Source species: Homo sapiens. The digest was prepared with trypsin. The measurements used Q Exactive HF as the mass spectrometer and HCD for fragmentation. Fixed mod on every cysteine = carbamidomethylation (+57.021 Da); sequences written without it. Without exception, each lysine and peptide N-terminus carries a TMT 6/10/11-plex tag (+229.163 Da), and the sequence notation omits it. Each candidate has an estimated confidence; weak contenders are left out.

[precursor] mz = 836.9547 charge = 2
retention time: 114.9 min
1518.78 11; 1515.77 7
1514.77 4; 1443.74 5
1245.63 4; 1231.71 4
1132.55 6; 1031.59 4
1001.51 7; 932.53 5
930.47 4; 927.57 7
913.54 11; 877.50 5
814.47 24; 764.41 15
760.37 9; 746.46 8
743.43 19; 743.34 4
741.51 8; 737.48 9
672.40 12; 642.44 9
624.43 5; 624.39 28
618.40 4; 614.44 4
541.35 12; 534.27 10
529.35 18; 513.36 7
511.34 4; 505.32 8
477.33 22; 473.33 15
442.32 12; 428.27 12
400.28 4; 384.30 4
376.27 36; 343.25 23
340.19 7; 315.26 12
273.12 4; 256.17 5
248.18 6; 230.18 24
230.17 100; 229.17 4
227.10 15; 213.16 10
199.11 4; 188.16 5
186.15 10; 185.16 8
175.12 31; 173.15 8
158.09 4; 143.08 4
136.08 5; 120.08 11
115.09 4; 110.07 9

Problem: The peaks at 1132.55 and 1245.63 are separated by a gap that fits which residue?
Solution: Peak-to-peak difference 113.08; matches leucine or isoleucine (L/I), residue mass 113.08.

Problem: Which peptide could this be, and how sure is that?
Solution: PTLMAAVPEIMDR
Probability: 99%

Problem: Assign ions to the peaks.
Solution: y1-NH3 158.09, y1 175.12, tag ion 230.17, y2-NH3 273.12, PEI internal 340.19, a2 400.28, b2 428.27, a3 513.36, y4 534.27, b3 541.35, b4 672.40, y6-NH3 743.34, b5 743.43, y6 760.37, b6 814.47, b7 913.54, y8 930.47, y9 1001.51, y10 1132.55, y11 1245.63

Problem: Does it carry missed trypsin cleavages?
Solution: Count: 0.

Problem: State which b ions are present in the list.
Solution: b2, b3, b4, b5, b6 and b7.